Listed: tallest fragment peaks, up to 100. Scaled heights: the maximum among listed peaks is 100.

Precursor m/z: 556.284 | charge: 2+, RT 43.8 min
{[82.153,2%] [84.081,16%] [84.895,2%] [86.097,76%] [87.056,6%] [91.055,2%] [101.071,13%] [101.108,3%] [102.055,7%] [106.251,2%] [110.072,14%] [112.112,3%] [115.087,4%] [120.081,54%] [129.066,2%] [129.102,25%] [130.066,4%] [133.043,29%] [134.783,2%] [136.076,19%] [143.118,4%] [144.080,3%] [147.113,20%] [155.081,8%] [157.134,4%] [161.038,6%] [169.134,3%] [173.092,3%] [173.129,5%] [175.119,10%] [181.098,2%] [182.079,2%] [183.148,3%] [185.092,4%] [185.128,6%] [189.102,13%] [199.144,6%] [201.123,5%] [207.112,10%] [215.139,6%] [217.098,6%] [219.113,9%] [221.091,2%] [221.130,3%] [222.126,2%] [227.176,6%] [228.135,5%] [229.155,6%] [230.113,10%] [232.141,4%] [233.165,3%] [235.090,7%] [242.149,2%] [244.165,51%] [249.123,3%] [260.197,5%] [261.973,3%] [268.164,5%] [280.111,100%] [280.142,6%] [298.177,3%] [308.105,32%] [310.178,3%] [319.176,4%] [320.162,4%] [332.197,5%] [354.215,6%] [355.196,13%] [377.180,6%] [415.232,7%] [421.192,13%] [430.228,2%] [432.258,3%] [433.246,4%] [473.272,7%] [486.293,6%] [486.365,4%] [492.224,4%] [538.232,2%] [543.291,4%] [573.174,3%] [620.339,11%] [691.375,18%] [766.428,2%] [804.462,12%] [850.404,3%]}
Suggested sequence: C[Carbamidomethyl]FLAFTQPK - near certain, 99%
PTMs: carbamidomethylation on C1
Monoisotopic mass: 1110.5532 Da
Protein match: C-type lectin domain family 3 member B (CLEC3B, A0A8C0N269)
Residues the ladder does not order: C1-F2, T6-Q7
Annotated peaks: 84.081 Imm-K-NH3; 86.097 Imm-L/I; 101.071 Imm-Q; 101.108 Imm-K; 120.081 Imm-F; 129.102 y(1)-H2O; 133.043 a(1); 147.113 y(1); 157.134 LA-CO internal; 185.128 LA internal; 219.113 AF internal; 221.130 FT-CO internal; 228.135 y(4)-H2O^2; 230.113 TQ internal; 244.165 y(2); 249.123 FT internal; 280.111 a(2); 308.105 b(2); 320.162 AFT internal; 332.197 FLA internal; 354.215 y(3)-H2O; 355.196 y(3)-NH3; 377.180 FTQ internal; 421.192 b(3); 433.246 LAFT internal; 473.272 y(4); 492.224 b(4); 620.339 y(5); 691.375 y(6); 804.462 y(7)

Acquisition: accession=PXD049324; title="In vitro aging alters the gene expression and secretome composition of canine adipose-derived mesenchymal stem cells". Species: Canis lupus familiaris. Peptides were produced with trypsin as the protease. The mass spectrometer was Q Exactive Plus.